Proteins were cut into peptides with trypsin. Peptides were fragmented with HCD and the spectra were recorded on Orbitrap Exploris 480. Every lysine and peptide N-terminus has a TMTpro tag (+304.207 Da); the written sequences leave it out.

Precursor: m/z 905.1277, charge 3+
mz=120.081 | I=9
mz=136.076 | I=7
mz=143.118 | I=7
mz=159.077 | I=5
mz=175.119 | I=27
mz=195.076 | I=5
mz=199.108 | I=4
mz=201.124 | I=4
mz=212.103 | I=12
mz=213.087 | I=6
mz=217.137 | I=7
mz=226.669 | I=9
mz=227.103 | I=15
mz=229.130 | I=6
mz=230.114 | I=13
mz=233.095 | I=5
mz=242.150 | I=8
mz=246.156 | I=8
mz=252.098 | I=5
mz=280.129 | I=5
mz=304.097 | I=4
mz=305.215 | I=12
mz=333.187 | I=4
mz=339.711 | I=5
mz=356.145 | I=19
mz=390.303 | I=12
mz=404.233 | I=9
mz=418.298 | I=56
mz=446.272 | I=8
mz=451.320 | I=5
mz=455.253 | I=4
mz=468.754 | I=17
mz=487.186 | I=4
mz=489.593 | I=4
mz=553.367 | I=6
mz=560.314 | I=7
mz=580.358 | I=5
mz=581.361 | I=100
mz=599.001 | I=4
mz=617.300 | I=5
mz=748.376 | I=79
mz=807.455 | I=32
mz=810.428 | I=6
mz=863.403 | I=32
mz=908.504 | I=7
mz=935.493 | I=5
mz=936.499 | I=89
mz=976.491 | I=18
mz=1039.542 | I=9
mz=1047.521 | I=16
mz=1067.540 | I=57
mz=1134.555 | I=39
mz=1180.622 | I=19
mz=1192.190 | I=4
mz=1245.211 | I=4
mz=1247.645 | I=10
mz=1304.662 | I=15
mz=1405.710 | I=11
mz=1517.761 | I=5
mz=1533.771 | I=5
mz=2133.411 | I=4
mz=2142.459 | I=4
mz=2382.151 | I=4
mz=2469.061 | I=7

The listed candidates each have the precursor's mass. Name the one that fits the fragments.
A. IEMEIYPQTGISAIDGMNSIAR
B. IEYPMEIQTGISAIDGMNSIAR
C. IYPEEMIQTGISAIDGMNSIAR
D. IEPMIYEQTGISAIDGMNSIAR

C, namely IYPEEMIQTGISAIDGMNSIAR. How many b and y ions match? 15 for A, 17 for B, 19 for C and 15 for D.

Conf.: near certain
Assignments: Imm-Y (136.08), internal TG (159.08), y_1 (175.12), internal PE-CO (199.11), internal IS (201.12), internal QT-H2O (212.10), internal PE (227.10), y_2-NH3 (229.13), internal QT (230.11), internal IQ (242.15), y_2 (246.16), internal DGM (304.10), tag ion (305.22), internal PEE (356.15), a_1 (390.30), b_1 (418.30), y_4 (446.27), internal PEEM (487.19), a_2 (553.37), y_5 (560.31), b_2 (581.36), y_7 (748.38), b_4 (807.46), y_8 (863.40), a_5 (908.50), b_5 (936.50), y_9 (976.49), a_6 (1039.54), y_10 (1047.52), b_6 (1067.54), y_11 (1134.56), b_7 (1180.62), y_12 (1247.65), y_13 (1304.66), y_14 (1405.71), y_15 (1533.77)